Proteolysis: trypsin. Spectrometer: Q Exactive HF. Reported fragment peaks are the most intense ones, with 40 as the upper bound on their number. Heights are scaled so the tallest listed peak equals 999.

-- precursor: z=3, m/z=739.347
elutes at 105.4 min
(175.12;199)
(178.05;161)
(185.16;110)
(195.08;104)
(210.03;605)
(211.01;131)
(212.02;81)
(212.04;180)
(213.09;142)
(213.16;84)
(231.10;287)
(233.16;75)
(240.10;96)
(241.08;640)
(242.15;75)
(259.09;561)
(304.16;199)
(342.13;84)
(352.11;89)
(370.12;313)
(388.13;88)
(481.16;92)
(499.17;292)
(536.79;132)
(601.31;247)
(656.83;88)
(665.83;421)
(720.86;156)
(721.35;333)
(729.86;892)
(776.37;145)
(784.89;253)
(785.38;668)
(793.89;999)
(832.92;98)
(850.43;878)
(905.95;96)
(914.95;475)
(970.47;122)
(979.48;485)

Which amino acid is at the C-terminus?
R = arginine.

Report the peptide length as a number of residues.
The peptide has 17 residues.

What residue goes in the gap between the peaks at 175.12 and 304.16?
The match is glutamate (E): gap 129.04, residue mass 129.04.

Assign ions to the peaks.
y1 175.12; y2 304.16; y8^2 536.79; y9^2 601.31; y10^2 665.83; y11^2 729.86; y12^2 793.89; y13^2 850.43; y14^2 914.95; y15^2 979.48; b2 259.09; b3 388.13; y10-H2O^2 656.83; y11-H2O^2 720.86; y11-NH3^2 721.35; y12-H2O^2 784.89; y12-NH3^2 785.38; y14-H2O^2 905.95; y15-H2O^2 970.47; b2-H2O 241.08; b3-H2O 370.12; b4-H2O 499.17; a2 231.10; internal LQ 242.15

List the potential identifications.
EEEELQQEEEQLLREER, near certain

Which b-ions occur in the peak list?
b2 and b3.

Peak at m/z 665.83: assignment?
The peak at m/z 665.83 is the ion y10^2, which here means the last 10 residues (EEEQLLREER), charge 2+.